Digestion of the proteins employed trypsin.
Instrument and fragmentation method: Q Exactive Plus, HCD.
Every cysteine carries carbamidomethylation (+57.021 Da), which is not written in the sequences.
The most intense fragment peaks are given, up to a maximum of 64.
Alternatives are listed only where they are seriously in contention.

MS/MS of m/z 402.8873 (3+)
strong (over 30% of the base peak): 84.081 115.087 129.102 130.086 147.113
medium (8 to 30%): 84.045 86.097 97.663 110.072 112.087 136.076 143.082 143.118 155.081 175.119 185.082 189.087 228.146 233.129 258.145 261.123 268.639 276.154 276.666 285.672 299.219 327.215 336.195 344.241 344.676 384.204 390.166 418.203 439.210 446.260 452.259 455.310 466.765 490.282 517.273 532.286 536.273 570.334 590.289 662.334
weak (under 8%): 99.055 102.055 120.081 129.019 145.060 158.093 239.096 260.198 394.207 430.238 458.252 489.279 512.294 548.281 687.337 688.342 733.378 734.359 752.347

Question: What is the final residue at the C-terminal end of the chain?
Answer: It is lysine (K).

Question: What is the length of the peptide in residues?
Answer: Number of residues: 10.

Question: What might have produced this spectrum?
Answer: RAVKDTPYEK
Reliability: 0.99
Close rivals: n/a

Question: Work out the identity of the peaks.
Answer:
y1	147.113
y2	276.154
y4	536.273
y4(2+)	268.639
y6	752.347
b2	228.146
b3	327.215
b4	455.310
b5	570.334
b5(2+)	285.672
b6(2+)	336.195
y1-18	129.102
y1-17	130.086
y2-18	258.145
b5-18(2+)	276.666
a3	299.219
internal PYE	390.166
immonium E-18	84.045
immonium K-17	84.081
immonium E	102.055
immonium R-17	112.087
immonium Y	136.076

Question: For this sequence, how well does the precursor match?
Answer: The deviation from the calculated m/z of 402.8874 is -0.3 ppm.

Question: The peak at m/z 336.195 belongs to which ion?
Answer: The identity of the m/z 336.195 peak is b6(2+): the first 6 residues (RAVKDT), charge 2+.